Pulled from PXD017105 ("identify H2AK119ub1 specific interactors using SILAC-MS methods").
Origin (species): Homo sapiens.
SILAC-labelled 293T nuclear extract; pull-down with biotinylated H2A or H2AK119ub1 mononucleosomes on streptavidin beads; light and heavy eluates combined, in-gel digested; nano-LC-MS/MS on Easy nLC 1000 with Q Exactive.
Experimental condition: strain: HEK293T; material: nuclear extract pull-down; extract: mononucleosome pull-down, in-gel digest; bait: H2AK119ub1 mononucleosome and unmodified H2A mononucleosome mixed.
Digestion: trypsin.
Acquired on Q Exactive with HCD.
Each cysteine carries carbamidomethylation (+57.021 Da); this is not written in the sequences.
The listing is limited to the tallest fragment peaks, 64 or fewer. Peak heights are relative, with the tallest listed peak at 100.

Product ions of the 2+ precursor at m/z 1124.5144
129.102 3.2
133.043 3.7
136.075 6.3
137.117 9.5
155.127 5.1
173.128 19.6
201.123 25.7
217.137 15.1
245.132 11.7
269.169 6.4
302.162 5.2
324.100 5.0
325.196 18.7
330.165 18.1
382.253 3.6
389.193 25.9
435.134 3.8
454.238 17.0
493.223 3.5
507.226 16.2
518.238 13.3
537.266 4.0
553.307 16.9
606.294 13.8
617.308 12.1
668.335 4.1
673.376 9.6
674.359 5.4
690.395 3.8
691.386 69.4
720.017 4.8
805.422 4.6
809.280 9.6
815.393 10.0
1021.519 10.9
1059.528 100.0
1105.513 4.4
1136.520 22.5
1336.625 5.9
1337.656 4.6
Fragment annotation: imm(C(cam)) (133.043), imm(Y) (136.075), y1-H2O (137.117), y1 (155.127), a2 (173.128), b2 (201.123), y2 (269.169), b3 (330.165), y3 (382.253), b4 (493.223), int PPDLN (537.266), y6-H2O (673.376), y6-NH3 (674.359), y6 (691.386), y7 (805.422), y9 (1021.519), y10 (1136.520), y12 (1336.625)
Interpretation: SLEYCSTASIDSENPPDLNK(+8)
How sure: high, 99%
Theoretical neutral mass: 2247.0093 Da; Precursor error: +2.2 ppm; Matched intensity: 42%; Cleavages seen: 11 of 19; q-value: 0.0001